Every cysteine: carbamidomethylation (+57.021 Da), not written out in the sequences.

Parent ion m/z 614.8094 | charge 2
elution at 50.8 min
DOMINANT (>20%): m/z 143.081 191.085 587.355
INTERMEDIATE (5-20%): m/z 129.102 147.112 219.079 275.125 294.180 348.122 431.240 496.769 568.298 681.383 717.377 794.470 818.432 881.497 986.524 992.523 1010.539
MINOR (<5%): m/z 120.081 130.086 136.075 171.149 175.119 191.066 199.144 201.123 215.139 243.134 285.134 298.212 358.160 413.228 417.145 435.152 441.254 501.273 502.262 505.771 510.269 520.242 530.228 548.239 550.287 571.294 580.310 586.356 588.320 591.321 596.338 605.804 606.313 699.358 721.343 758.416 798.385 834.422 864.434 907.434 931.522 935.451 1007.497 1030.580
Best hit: SMESLIHHFK
Posterior probability: 99%
PTMs: none; Monoisotopic mass: 1227.6070 Da; Matched intensity: 49%; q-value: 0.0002; From protein: NADH dehydrogenase [ubiquinone] iron-sulfur protein 2, mitochondrial (NDUFS2, O75306); Protein positions: 374-383; Observed mass: 1227.604 Da; Specificity: one end was not made by the enzyme; Order not fixed by the main ion series: none
Matched peaks: F immonium (120.081); y1-H2O (129.102); y1-NH3 (130.086); y1 (147.112); a2 (191.085); internal-SL (201.123); b2 (219.079); internal-HH (275.125); internal-HF (285.134); y2 (294.180); b3 (348.122); y3-H2O (413.228); b4-H2O (417.145); y3 (431.240); b4 (435.152); y7++ (441.254); y8-H2O++ (496.769); y8++ (505.771); a5 (520.242); b5-H2O (530.228); b5 (548.239); y4-H2O (550.287); y4 (568.298); y9++ (571.294); precursor-H2O++ (605.804); y5 (681.383); y6 (794.470); b7 (798.385); y7 (881.497); y8-H2O (992.523); y8 (1010.539)

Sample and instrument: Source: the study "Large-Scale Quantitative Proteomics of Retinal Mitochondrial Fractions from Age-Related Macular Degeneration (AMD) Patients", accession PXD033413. The sample was sourced from Homo sapiens. Sample conditions: material: retinal pigment epithelium, organelle-enriched fraction; clinical group: early AMD (Minnesota Grading System stage 2). Proteins were cut into peptides with trypsin. Data acquired on Orbitrap Fusion Lumos.